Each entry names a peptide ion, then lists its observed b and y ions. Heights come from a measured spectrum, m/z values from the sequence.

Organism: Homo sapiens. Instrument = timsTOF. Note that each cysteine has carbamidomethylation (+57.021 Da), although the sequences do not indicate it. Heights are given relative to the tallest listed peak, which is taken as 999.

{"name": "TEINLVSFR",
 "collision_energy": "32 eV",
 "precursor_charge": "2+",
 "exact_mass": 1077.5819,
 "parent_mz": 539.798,
 "peak_list": [[231.0975, 503, "b(2)+"], [344.1816, 580, "b(3)+"], [409.2194, 728, "y(3)+"], [508.2878, 354, "y(4)+"], [571.3086, 580, "b(5)+"], [621.3719, 993, "y(5)+"], [735.4148, 470, "y(6)+"], [848.4988, 999, "y(7)+"], [904.4775, 432, "b(8)+"], [977.5414, 200, "y(8)+"]]}

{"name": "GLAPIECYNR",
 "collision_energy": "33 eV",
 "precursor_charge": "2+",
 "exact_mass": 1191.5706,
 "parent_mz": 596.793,
 "peak_list": [[242.1499, 478, "b(3)+"], [289.1619, 176, "y(2)+"], [339.2027, 408, "b(4)+"], [452.2252, 666, "y(3)+"], [612.2559, 999, "y(4)+"], [741.2985, 346, "y(5)+"], [741.3600, 270, "b(7)+"], [854.3825, 672, "y(6)+"], [951.4353, 892, "y(7)+"], [1022.4724, 408, "y(8)+"]]}

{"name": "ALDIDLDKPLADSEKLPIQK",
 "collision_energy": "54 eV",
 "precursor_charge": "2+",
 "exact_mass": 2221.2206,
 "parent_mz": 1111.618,
 "peak_list": [[485.3082, 772, "y(4)+"], [528.2664, 821, "b(5)+"], [598.3923, 613, "y(5)+"], [756.3774, 999, "b(7)+"], [884.4724, 396, "b(8)+"]]}

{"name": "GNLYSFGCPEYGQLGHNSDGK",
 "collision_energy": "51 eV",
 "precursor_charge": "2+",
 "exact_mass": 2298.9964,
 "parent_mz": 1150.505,
 "peak_list": [[285.1557, 445, "b(3)+"], [319.1612, 578, "y(3)+"], [448.2191, 614, "b(4)+"], [520.2361, 674, "y(5)+"], [535.2511, 734, "b(5)+"], [657.2951, 999, "y(6)+"], [682.3195, 782, "b(6)+"], [714.3165, 686, "y(7)+"], [739.3409, 301, "b(7)+"], [827.4006, 795, "y(8)+"], [899.3716, 770, "b(8)+"], [955.4592, 554, "y(9)+"], [1012.4807, 337, "y(10)+"], [1175.5439, 518, "y(11)+"], [1288.5303, 385, "b(11)+"], [1401.6393, 674, "y(13)+"]]}

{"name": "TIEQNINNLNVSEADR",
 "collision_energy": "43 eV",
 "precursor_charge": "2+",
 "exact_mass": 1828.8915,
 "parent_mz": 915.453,
 "peak_list": [[344.1816, 768, "b(3)+"], [490.2256, 524, "y(4)+"], [577.2576, 999, "y(5)+"], [586.2831, 259, "b(5)+"], [676.3260, 789, "y(6)+"], [699.3672, 189, "b(6)+"], [790.3690, 475, "y(7)+"], [813.4101, 419, "b(7)+"], [903.4531, 510, "y(8)+"], [1017.4960, 224, "y(9)+"], [1040.5371, 286, "b(9)+"], [1131.5389, 426, "y(10)+"], [1244.6229, 217, "y(11)+"], [1358.6659, 126, "y(12)+"], [1486.7245, 251, "y(13)+"]]}

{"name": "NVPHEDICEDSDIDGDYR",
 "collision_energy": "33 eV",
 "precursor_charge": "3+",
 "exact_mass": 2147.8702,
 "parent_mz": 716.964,
 "peak_list": [[214.1186, 398, "b(2)+"], [338.1823, 626, "y(2)+"], [453.2092, 557, "y(3)+"], [510.2307, 702, "y(4)+"], [547.7322, 468, "b(9)++"], [577.2729, 525, "b(5)+"], [592.7388, 316, "y(10)++"], [605.2457, 664, "b(10)++"], [625.2576, 999, "y(5)+"], [648.7617, 341, "b(11)++"], [672.7541, 303, "y(11)++"], [692.2998, 563, "b(6)+"], [706.2751, 525, "b(12)++"], [729.2961, 360, "y(12)++"], [738.3417, 443, "y(6)+"], [805.3839, 411, "b(7)+"], [853.3687, 348, "y(7)+"], [919.8603, 538, "y(15)++"], [940.4007, 740, "y(8)+"], [965.4146, 152, "b(8)+"], [968.3867, 531, "y(16)++"], [1055.4276, 405, "y(9)+"], [1094.4572, 500, "b(9)+"], [1184.4702, 424, "y(10)+"], [1209.4841, 367, "b(10)+"], [1296.5161, 285, "b(11)+"], [1344.5009, 329, "y(11)+"], [1411.5431, 297, "b(12)+"]]}

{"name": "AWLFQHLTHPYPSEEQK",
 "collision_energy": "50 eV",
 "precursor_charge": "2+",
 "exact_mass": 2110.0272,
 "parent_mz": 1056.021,
 "peak_list": [[518.2762, 500, "b(4)+"], [646.3348, 532, "b(5)+"], [717.3414, 999, "y(6)+"], [896.4777, 221, "b(7)+"], [977.4575, 434, "y(8)+"], [997.5254, 336, "b(8)+"]]}

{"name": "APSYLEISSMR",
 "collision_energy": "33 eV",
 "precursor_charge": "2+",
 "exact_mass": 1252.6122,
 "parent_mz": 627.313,
 "peak_list": [[256.1292, 218, "b(3)+"], [306.1594, 106, "y(2)+"], [393.1915, 64, "y(3)+"], [419.1925, 58, "b(4)+"], [480.2235, 267, "y(4)+"], [532.2766, 204, "b(5)+"], [593.3076, 353, "y(5)+"], [661.3192, 79, "b(6)+"], [722.3502, 999, "y(6)+"], [774.4033, 127, "b(7)+"], [835.4342, 692, "y(7)+"], [861.4352, 100, "b(8)+"], [998.4976, 182, "y(8)+"], [1085.5295, 277, "y(9)+"], [1182.5823, 52, "y(10)+"]]}

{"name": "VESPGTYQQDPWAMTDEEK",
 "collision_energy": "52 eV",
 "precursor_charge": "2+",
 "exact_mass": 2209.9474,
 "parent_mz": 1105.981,
 "peak_list": [[276.1554, 140, "y(2)+"], [316.1503, 783, "b(3)+"], [405.1980, 545, "y(3)+"], [470.2245, 113, "b(5)+"], [520.2249, 221, "y(4)+"], [571.2722, 362, "b(6)+"], [621.2726, 502, "y(5)+"], [734.3356, 448, "b(7)+"], [752.3131, 999, "y(6)+"], [823.3502, 545, "y(7)+"], [862.3941, 167, "b(8)+"], [990.4527, 330, "b(9)+"], [1009.4295, 254, "y(8)+"], [1105.4796, 49, "b(10)+"], [1106.4823, 675, "y(9)+"], [1221.5093, 394, "y(10)+"], [1349.5677, 59, "y(11)+"], [1388.6117, 216, "b(12)+"], [1640.6897, 324, "y(13)+"]]}

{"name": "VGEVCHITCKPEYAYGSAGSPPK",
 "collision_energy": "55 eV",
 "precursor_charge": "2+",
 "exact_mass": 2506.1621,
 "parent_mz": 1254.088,
 "peak_list": [[341.2183, 559, "y(3)+"], [385.2082, 599, "b(4)+"], [428.2504, 972, "y(4)+"], [682.2977, 999, "b(6)+"], [795.3818, 653, "b(7)+"], [934.4629, 413, "y(10)+"], [1056.4601, 413, "b(9)+"], [1323.6216, 480, "y(13)+"]]}

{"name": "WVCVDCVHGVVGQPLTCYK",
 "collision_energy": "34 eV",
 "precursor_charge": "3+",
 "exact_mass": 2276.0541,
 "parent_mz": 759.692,
 "peak_list": [[286.1550, 490, "b(2)+"], [310.1761, 593, "y(2)+"], [391.1993, 751, "y(6)++"], [446.1856, 381, "b(3)+"], [470.2068, 73, "y(3)+"], [545.2541, 133, "b(4)+"], [571.2545, 605, "y(4)+"], [679.8479, 272, "y(12)++"], [781.3913, 575, "y(6)+"], [866.9109, 454, "y(15)++"], [909.4499, 339, "y(7)+"], [916.4451, 484, "y(16)++"], [966.4713, 436, "y(8)+"], [996.4604, 999, "y(17)++"], [1221.6296, 394, "y(11)+"], [1358.6885, 121, "y(12)+"]]}

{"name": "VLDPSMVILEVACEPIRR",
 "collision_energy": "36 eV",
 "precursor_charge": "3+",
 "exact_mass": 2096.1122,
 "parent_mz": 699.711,
 "peak_list": [[328.1867, 438, "b(3)+"], [415.7187, 113, "y(6)++"], [500.7715, 300, "y(8)++"], [621.8348, 728, "y(10)++"], [678.3768, 340, "y(11)++"], [727.9110, 423, "y(12)++"], [793.4313, 418, "y(13)++"], [830.4301, 207, "y(6)+"], [836.9473, 413, "y(14)++"], [885.4737, 999, "y(15)++"], [901.4672, 335, "y(7)+"], [942.9871, 251, "y(16)++"], [999.5292, 162, "y(17)++"], [1000.5356, 394, "y(8)+"], [1355.7463, 217, "y(11)+"]]}